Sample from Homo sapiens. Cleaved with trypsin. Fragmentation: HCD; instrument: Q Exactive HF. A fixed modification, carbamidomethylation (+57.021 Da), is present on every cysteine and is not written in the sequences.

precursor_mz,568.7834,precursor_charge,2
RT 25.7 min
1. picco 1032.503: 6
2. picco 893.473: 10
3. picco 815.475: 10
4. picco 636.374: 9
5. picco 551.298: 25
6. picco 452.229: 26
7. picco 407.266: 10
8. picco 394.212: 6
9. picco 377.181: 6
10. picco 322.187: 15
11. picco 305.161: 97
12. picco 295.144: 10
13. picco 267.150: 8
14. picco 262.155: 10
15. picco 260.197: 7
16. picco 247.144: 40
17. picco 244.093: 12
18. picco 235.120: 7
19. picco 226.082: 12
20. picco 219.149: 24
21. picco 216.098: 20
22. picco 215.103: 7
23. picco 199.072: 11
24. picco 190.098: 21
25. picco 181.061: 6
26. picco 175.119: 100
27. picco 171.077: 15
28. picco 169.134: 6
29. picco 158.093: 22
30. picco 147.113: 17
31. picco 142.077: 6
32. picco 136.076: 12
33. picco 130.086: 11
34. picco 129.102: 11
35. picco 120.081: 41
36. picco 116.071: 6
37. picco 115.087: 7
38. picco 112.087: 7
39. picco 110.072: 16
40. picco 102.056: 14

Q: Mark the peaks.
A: imm(E) = 102.056, imm(F) = 120.081, y(1)-H2O = 129.102, y(1)-NH3 = 130.086, y(1) = 147.113, a(2) = 216.098, b(2)-H2O = 226.082, b(2) = 244.093, y(2) = 260.197, internal TQF = 377.181, y(3) = 407.266, y(5) = 636.374, y(7) = 893.473

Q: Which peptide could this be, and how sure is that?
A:
1) NEEQTQFLK [confident]